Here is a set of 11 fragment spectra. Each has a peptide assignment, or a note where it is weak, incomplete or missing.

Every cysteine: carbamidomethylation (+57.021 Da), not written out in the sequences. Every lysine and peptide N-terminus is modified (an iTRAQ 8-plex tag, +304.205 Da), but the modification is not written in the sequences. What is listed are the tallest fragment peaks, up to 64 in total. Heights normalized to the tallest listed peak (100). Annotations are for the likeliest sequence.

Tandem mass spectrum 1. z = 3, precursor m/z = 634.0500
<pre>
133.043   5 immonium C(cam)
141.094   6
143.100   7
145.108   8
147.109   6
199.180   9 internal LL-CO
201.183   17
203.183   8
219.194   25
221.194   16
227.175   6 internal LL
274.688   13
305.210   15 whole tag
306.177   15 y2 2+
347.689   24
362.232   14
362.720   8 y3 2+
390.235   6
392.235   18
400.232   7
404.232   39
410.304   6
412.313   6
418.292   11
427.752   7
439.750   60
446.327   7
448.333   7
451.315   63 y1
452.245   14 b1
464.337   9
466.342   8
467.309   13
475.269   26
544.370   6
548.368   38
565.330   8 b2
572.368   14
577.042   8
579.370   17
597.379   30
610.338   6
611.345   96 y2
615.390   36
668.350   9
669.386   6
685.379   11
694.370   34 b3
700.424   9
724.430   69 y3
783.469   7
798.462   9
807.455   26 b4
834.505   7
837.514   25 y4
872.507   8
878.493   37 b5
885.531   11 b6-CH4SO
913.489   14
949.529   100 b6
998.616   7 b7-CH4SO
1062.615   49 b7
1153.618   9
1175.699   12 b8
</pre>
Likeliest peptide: M[+15.9949]IEIAALLLCK picked at isotope +1 - confident, 99%
Intensity explained: 50%
Bonds covered: 10 of 10

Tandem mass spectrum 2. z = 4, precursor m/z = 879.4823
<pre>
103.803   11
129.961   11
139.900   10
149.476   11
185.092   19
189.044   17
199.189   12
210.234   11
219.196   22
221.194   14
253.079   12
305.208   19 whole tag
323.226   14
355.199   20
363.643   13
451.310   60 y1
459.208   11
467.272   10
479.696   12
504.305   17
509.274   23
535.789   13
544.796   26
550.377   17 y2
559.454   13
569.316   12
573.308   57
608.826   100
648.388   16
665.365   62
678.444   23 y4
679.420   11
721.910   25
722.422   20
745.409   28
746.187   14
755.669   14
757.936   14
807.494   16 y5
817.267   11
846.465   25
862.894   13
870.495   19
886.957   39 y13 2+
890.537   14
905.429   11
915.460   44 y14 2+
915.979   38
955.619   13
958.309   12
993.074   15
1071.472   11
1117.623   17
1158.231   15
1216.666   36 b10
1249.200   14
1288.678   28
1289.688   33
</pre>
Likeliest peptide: AIVEQDGAGALLAGLGPTTWGYM[+15.9949]LEGAVK picked at isotope +2 - likely, 75% or AIVEQDGAGALLAGLGPTTW[+15.9949]GYMLEGAVK picked at isotope +2 - unlikely, 10% or none of these - unlikely, 15%
Same sequence; the site is what is uncertain.

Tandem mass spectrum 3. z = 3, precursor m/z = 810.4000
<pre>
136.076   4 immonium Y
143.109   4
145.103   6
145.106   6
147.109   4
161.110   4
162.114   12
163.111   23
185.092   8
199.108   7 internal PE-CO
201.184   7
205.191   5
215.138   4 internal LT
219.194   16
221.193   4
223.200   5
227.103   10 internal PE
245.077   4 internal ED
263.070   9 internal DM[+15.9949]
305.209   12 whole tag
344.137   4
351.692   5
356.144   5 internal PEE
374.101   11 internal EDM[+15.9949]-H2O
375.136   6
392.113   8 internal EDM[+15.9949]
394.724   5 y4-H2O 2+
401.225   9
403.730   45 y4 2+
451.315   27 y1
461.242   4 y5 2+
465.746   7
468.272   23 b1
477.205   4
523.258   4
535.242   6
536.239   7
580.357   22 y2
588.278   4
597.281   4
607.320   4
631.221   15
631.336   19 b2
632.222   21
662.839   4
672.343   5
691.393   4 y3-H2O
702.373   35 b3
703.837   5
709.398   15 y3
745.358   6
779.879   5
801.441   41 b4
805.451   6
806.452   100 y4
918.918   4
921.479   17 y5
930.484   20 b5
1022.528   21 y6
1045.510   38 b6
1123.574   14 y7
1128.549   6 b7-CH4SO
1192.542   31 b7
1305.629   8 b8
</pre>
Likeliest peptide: YYAVEDM[+15.9949]LTTDPEEK picked at isotope +1 - confident, 99%
Intensity explained: 71%
Bonds covered: 14 of 14

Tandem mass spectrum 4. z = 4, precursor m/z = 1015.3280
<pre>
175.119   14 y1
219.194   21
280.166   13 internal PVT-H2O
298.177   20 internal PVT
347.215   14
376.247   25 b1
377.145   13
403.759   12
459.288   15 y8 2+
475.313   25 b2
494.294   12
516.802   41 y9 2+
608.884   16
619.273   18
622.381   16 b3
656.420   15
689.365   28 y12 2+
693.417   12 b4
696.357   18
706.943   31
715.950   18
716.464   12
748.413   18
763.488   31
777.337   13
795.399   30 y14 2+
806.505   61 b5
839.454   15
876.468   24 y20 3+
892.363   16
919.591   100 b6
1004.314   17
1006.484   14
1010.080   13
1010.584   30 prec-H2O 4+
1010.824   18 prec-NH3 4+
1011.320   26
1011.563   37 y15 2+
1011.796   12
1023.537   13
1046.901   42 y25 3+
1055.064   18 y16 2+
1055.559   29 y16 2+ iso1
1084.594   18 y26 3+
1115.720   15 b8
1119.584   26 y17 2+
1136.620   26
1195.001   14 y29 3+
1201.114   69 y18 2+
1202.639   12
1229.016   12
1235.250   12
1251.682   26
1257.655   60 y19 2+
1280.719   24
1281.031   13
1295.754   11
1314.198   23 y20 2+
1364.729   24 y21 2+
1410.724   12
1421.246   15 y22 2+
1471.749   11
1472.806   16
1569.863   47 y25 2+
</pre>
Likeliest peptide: AVFALLPVTLTILYESKPDETDDRLFAALAR picked at isotope +1 - confident, 99%
Intensity explained: 62%
Bonds covered: 20 of 30

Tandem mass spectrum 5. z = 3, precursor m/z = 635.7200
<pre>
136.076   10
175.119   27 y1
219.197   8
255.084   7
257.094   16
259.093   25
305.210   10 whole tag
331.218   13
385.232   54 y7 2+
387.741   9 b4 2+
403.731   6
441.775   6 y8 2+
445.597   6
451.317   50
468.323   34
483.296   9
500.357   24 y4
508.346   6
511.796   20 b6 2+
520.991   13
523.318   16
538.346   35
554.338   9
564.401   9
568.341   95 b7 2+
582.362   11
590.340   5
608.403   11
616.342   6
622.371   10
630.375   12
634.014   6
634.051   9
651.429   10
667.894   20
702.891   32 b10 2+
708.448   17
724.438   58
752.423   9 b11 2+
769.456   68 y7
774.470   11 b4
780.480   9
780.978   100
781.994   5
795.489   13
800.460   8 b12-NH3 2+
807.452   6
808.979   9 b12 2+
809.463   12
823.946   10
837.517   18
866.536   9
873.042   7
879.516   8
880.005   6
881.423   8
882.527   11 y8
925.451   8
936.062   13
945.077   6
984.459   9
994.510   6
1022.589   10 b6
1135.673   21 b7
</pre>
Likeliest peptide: ARLETFLPGDVIIR picked at isotope +1 - confident, 98%
Intensity explained: 38%
Bonds covered: 7 of 13

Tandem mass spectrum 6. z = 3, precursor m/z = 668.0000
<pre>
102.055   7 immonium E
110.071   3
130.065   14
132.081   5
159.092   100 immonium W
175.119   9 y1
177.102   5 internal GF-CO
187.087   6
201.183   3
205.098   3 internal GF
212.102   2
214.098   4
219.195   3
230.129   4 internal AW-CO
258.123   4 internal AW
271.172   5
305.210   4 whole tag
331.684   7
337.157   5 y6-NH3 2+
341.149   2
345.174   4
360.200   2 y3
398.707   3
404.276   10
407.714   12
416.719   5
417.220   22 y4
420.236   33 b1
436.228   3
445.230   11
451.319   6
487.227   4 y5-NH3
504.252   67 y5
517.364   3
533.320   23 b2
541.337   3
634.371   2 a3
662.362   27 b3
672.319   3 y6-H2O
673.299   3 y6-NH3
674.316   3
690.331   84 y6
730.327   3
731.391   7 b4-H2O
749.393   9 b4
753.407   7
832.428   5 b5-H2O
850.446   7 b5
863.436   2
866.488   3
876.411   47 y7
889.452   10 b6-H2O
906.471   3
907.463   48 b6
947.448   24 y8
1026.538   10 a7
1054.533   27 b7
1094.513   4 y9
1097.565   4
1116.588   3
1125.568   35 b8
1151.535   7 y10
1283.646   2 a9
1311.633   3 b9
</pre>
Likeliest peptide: DIESTGFAWWSGNAR picked at isotope +1 - confident, 99%
Intensity explained: 82%
Bonds covered: 13 of 14

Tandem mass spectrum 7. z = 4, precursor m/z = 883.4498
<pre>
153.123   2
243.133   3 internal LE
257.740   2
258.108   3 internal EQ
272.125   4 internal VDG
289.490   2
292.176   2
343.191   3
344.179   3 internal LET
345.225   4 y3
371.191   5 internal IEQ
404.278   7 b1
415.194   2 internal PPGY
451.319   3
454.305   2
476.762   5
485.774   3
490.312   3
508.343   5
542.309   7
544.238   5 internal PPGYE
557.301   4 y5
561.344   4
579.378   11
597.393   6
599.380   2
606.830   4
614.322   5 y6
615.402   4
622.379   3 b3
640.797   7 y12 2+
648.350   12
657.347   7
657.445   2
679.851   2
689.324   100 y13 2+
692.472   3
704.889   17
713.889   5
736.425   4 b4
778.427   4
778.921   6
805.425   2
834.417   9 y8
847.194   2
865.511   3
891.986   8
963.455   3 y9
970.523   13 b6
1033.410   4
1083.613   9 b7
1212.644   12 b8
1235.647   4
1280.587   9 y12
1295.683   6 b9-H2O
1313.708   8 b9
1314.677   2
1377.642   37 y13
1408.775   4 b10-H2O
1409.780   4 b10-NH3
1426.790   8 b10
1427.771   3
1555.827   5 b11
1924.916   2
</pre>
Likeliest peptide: VFANSFLETIEQVDGVVPPGYEGYGPDLGR picked at isotope +1 - confident, 98%
Intensity explained: 64%
Bonds covered: 16 of 29

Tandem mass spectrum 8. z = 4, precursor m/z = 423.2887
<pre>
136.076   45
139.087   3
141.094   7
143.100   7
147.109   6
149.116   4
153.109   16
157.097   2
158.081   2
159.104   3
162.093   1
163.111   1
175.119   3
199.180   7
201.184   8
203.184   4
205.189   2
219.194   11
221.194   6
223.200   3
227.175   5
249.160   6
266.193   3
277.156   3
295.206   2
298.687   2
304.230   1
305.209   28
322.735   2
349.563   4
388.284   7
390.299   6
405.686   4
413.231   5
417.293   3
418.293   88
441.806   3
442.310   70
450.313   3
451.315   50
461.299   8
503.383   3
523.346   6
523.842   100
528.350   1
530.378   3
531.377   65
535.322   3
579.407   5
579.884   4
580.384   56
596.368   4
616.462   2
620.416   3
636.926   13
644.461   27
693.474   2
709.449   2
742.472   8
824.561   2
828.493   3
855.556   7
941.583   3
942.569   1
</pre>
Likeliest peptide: none found

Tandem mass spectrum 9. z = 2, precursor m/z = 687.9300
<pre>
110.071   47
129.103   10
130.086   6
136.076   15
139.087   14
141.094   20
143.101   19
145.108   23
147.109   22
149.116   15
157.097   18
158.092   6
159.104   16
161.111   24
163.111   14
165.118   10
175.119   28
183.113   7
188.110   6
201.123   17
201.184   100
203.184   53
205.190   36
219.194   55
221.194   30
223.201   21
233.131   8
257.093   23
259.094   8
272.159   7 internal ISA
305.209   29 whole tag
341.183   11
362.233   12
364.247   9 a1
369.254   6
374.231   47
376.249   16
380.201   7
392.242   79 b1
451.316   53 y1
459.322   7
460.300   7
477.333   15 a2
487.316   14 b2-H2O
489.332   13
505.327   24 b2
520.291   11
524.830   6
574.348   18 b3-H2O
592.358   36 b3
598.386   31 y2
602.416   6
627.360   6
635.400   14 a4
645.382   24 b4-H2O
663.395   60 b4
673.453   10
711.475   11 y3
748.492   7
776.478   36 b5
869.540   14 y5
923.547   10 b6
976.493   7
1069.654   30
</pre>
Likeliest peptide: SISALFK picked at isotope +1 - confident, 99%
Intensity explained: 36%
Bonds covered: 6 of 6

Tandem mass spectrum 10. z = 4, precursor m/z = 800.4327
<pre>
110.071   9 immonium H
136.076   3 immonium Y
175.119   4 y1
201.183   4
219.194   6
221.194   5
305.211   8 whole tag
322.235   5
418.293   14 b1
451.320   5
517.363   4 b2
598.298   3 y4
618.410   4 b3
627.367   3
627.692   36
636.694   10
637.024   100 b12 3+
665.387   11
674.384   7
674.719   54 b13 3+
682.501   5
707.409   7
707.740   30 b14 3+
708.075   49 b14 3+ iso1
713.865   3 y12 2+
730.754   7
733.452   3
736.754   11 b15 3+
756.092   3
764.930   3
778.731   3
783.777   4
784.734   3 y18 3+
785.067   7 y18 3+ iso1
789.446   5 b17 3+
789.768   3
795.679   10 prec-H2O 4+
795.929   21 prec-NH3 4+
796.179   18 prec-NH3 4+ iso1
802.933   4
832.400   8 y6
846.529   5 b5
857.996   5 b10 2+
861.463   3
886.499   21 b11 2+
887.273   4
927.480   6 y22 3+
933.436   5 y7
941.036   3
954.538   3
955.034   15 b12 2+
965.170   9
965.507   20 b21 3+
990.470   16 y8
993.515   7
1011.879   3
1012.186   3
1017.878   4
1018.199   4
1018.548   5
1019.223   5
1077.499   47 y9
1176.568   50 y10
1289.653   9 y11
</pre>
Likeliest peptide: IVTLDEGKSYGHIVSGTSFFFER picked at isotope +1 - confident, 99%
Intensity explained: 75%
Bonds covered: 15 of 22

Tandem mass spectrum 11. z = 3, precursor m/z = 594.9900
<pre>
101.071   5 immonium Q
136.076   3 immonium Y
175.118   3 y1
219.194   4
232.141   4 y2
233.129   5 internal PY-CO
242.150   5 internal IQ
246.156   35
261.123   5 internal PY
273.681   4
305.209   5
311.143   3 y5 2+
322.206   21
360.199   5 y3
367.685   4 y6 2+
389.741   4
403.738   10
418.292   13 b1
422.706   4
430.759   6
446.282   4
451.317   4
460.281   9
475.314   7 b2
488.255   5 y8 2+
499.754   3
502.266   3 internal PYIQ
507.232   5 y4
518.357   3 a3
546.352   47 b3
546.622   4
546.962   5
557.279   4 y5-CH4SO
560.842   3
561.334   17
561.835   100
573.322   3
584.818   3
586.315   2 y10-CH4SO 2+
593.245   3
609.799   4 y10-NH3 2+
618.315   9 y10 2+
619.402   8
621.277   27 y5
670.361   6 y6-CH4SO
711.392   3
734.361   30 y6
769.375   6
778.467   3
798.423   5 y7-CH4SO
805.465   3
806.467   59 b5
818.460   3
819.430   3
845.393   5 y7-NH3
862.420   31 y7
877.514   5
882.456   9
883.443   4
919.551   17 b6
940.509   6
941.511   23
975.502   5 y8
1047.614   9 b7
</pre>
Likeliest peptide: LGAPYIQLNM[+15.9949]QGR picked at isotope +2 - confident, 99%
Intensity explained: 51%
Bonds covered: 11 of 12

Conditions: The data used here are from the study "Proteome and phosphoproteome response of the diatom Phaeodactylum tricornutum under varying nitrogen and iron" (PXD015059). The analysed material came from Phaeodactylum tricornutum. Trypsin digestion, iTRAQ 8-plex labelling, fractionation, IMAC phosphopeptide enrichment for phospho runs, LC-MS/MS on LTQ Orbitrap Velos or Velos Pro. Cleaved with trypsin. The mass spectrometer used for acquisition was LTQ Orbitrap Velos.